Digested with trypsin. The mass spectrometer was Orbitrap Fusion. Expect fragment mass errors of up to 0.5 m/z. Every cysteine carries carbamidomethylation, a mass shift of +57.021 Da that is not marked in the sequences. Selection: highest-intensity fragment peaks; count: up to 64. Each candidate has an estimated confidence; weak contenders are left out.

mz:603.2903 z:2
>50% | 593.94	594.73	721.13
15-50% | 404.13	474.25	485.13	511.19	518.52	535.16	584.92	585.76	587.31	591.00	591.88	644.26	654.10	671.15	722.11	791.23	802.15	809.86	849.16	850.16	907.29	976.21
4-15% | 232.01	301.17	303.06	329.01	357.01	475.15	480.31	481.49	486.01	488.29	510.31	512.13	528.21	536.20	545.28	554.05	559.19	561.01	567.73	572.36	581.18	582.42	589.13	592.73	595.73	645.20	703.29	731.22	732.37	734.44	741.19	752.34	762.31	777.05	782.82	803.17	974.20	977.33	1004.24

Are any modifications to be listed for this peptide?
No, none.

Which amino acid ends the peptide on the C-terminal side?
Residue: arginine (R).

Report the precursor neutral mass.
The value is 1204.566 Da, the product of (m/z − 1.00728) and 2.

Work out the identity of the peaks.
232.01: y(2) +GR; 303.06: y(3) +A; 404.13: y(4) +T; 535.16: y(5) +M; 721.13: y(6) +W; 849.16: y(7) +Q; 567.73: y(10) 2+ +GDL; 357.01: b(4); 485.13: b(5) +Q; 671.15: b(6) +W; 802.15: b(7) +M; 974.20: b(9) +TA; 654.10: b(6)-NH3; 329.01: a(4); 593.94: p-H2O 2+; 486.01: b(5) isotope; 536.20: y(5) isotope; 722.11: y(6) isotope; 850.16: y(7) isotope

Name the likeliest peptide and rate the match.
AGDLQWMTAGR, 0.99

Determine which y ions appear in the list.
y2, y3, y4, y5, y6, y7 and y10.

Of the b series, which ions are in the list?
b4, b5, b6, b7 and b9.